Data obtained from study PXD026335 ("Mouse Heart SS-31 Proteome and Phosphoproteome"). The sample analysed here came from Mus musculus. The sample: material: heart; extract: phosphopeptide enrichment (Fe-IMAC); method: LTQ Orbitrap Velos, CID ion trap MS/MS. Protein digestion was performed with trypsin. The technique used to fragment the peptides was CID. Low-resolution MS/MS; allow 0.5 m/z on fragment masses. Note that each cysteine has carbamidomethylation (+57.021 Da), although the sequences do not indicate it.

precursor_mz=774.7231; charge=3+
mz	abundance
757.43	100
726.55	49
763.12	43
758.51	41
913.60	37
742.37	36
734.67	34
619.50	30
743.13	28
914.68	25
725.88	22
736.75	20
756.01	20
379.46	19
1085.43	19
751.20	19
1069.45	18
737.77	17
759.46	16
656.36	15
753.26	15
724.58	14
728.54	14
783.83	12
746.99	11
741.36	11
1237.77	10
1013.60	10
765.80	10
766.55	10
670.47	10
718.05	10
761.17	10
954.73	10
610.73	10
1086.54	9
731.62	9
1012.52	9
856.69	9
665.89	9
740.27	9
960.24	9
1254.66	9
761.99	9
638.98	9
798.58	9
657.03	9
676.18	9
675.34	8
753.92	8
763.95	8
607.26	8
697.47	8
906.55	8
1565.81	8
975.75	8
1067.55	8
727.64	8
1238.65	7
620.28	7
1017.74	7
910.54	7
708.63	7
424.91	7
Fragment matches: {"757.43": "y(6)", "379.46": "y(6)²⁺", "856.69": "y(7) +V", "913.60": "y(8) +G", "1012.52": "y(9) +V", "1069.45": "y(10) +G", "1237.77": "y(12) +PA", "619.50": "y(12)²⁺", "676.18": "y(13)²⁺ +L", "763.12": "y(15)²⁺ +SS", "798.58": "y(16)²⁺ +A", "670.47": "b(5)", "1085.43": "b(10)", "1565.81": "b(16)", "783.83": "b(16)²⁺", "740.27": "y(6)-NH3", "1067.55": "b(10)-H2O", "734.67": "b(16)-H3PO4²⁺", "742.37": "precursor-H3PO4³⁺", "758.51": "y(6) 13C", "914.68": "y(8) 13C", "1086.54": "b(10) 13C", "1238.65": "y(12) 13C"}
Assignment: KQS(ph)VFGASSLPAGVGVPEQLDR (60%); alternatively KQSVFGAS(ph)SLPAGVGVPEQLDR (25%); alternatively KQSVFGASS(ph)LPAGVGVPEQLDR (15%)